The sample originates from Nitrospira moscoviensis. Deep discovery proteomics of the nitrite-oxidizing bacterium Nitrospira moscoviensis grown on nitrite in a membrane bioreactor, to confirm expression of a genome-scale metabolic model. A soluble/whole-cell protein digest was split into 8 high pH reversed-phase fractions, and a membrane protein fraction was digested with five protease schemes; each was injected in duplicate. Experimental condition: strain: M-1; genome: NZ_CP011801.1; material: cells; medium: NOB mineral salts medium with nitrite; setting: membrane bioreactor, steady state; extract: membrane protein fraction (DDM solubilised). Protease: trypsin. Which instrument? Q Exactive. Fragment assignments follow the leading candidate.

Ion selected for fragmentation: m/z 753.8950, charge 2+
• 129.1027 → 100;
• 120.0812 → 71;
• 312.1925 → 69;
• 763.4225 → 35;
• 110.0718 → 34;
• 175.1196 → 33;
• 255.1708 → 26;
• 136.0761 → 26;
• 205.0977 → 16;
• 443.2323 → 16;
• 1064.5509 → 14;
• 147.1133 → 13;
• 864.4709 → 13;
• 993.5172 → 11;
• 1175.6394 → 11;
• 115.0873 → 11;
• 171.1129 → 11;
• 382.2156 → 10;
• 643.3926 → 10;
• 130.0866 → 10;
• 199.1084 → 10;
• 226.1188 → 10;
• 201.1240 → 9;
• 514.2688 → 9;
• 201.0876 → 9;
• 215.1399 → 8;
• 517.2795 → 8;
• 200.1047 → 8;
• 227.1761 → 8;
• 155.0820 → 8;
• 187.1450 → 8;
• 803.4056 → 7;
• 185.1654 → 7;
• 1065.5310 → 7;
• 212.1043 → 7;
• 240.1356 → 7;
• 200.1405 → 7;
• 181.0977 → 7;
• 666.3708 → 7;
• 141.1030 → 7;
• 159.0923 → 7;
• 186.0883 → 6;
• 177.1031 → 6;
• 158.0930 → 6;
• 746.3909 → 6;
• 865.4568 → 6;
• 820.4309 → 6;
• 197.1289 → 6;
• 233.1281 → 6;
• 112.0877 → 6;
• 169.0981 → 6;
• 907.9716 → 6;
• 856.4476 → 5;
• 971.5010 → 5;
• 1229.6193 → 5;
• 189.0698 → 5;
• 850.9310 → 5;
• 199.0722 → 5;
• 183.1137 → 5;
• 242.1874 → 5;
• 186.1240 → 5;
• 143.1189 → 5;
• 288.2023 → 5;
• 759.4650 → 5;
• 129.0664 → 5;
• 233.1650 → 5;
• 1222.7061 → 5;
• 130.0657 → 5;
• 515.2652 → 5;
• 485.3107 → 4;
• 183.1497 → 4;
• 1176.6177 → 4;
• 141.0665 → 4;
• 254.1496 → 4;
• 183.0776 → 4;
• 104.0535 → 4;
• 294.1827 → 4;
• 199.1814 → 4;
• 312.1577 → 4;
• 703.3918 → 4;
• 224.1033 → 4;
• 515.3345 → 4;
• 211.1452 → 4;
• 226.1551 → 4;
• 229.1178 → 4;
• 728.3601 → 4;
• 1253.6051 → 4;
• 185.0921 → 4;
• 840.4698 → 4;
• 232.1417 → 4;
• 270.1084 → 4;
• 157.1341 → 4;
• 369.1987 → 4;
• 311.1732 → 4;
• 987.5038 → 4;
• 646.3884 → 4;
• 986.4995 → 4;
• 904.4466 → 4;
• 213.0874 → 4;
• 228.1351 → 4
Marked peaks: 175.1196: y1; 232.1417: y2; 369.1987: y3; 666.3708: y6; 763.4225: y7; 382.2156: y7 2+; 864.4709: y8; 993.5172: y9; 1064.5509: y10; 255.1708: b2; 312.1925: b3; 443.2323: b4; 514.2688: b5; 158.0930: y1-NH3; 746.3909: y7-NH3; 294.1827: b3-H2O; 227.1761: a2; 104.0535: Imm-M; 110.0718: Imm-H; 112.0877: Imm-R-NH3
Match: [+27.9949]-LIGMAETPPSLHGR
Reliability: 90%
Precursor mass error: +6.2 ppm; Explained intensity: 33%; Bonds covered: 10 of 13; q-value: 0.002; Protein: CHASE3 domain-containing protein (NITMOv2_4532, A0A0K2GJ01); Location: 96-109; Protein's organism: Nitrospira moscoviensis; Measured neutral mass: 1505.775 Da; Order taken from the database: L1-I2, P9-L11